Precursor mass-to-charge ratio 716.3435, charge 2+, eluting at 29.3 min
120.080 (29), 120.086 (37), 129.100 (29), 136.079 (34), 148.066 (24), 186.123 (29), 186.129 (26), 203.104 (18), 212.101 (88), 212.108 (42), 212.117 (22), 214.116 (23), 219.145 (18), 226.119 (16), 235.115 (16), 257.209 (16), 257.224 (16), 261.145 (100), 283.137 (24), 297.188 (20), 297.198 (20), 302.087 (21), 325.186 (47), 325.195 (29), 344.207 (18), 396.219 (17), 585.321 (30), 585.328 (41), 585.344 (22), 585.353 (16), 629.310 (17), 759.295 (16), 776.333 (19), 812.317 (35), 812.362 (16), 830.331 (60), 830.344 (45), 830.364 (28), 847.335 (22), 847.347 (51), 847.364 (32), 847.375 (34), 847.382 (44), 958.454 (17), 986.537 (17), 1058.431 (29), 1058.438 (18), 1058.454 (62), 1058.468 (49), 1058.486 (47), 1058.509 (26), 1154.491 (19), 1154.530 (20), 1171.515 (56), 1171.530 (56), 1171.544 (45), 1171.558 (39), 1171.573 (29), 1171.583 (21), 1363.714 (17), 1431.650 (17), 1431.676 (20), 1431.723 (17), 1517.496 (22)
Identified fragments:
261.15 → y2 +LE
585.32 → y5 +PNI
214.12 → b2 +NV
776.33 → b8
847.36 → b9 +A
1058.45 → b11 +PN
1171.54 → b12 +I
759.30 → b8-NH3
830.33 → b9-NH3
1154.53 → b12-NH3
186.12 → a2
1431.68 → precursor
325.19 → int PNI
120.08 → Imm-F
Shortlist:
* NVGDEGGFAPNILE [fairly confident]
Formula: C62H94N16O23
Calculated monoisotopic mass: 1430.6678 Da
Explained intensity: 27%
Precursor neutral mass: 1430.672 Da
Order not fixed by the main ion series: N1-V2, G3-F8, P10-N11, L13-E14

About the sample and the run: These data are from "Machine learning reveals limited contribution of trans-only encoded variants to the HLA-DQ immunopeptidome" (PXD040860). The sample comes from Homo sapiens. The sample: run type: fraction series; strain: IHW09090; material: HLA-homozygous B lymphoblastoid cells; medium: RPMI with 15% fetal bovine serum and sodium pyruvate; extract: HLA-DQ-bound peptides (SPVL3 antibody affinity eluate); fraction: RP-HPLC fraction 24. Enzyme field: none; sample not digested. Acquisition instrument: TripleTOF 5600.